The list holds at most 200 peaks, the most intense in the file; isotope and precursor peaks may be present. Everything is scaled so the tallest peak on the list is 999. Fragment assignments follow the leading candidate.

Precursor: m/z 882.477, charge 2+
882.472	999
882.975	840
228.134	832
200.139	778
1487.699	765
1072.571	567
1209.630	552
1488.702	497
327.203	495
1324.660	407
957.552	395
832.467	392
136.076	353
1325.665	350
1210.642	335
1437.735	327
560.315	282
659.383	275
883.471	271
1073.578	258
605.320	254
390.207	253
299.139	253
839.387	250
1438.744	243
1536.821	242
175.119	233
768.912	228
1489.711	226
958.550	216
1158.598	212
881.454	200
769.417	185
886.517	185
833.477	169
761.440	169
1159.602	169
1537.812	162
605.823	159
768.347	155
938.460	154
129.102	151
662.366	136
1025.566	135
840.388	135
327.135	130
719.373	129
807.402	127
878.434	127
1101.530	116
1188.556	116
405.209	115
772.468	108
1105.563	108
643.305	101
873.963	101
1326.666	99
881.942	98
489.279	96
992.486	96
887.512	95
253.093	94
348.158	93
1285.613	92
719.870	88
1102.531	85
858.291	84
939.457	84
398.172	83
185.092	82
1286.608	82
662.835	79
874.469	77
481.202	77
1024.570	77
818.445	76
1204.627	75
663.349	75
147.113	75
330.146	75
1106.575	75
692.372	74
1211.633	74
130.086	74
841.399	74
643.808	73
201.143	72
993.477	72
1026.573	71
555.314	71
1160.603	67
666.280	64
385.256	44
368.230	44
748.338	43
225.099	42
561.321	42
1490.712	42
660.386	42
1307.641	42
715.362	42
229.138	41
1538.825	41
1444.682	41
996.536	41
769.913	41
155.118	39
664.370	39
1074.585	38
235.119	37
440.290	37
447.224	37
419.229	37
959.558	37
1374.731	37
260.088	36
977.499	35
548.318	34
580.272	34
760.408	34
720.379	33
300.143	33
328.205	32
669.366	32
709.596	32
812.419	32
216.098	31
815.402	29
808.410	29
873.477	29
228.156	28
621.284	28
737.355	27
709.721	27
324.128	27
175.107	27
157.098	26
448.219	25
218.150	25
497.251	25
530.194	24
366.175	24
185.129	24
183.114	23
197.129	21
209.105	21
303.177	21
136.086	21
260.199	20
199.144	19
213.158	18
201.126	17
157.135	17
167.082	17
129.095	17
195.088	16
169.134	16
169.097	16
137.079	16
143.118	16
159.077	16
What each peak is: 175.12 is y1+, 303.18 is y2+, 390.21 is y3+, 489.28 is y4+, 560.32 is y5+, 659.38 is y6+, 772.47 is y7+, 886.52 is y8+, 957.55 is y9+, 1072.57 is y10+, 1209.63 is y11+, 605.32 is y11++, 1324.66 is y12+, 662.84 is y12++, 1437.74 is y13+, 719.37 is y13++, 1536.82 is y14+, 768.91 is y14++, 818.45 is y15++, 228.13 is b2+, 327.20 is b3+, 440.29 is b4+, 555.31 is b5+, 692.37 is b6+, 807.40 is b7+, 878.43 is b8+, 992.49 is b9+, 1105.56 is b10+, 1204.63 is b11+, 1374.73 is b13+, 1307.64 is y12-NH3+, 760.41 is y14-NH3++, 200.14 is a2+, 873.48 is parent-H2O++, 873.96 is parent-NH3++, 882.47 is parent++, 199.14 is VV internal, 213.16 is VL internal, 216.10 is SQ internal, 225.10 is DH-CO internal, 253.09 is DH internal, 324.13 is HDA internal, 366.18 is LDH internal, 481.20 is LDHD internal, 201.14 is a2+ M+1, 229.14 is b2+ M+1, 328.21 is b3+ M+1, 561.32 is y5+ M+1, 605.82 is y11++ M+1, 660.39 is y6+ M+1, 719.87 is y13++ M+1, 769.42 is y14++ M+1, 769.91 is y14++ M+2, 808.41 is b7+ M+1, 874.47 is parent-NH3++ M+1, 882.98 is parent++ M+1, 883.47 is parent++ M+2, 887.51 is y8+ M+1, 958.55 is y9+ M+1, 959.56 is y9+ M+2, 1073.58 is y10+ M+1, 1074.59 is y10+ M+2, 1106.58 is b10+ M+1, 1210.64 is y11+ M+1, 1325.67 is y12+ M+1, 1326.67 is y12+ M+2, 1438.74 is y13+ M+1, 1537.81 is y14+ M+1, 1538.83 is y14+ M+2
Plausible peptides: {"(+57.02)-AVVLDHDANIVAVSQR": 0.80}
Precursor neutral mass: 1762.939 Da

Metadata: The sample was digested using trypsin. The instrument in this experiment was Q Exactive HF; ions were fragmented by HCD.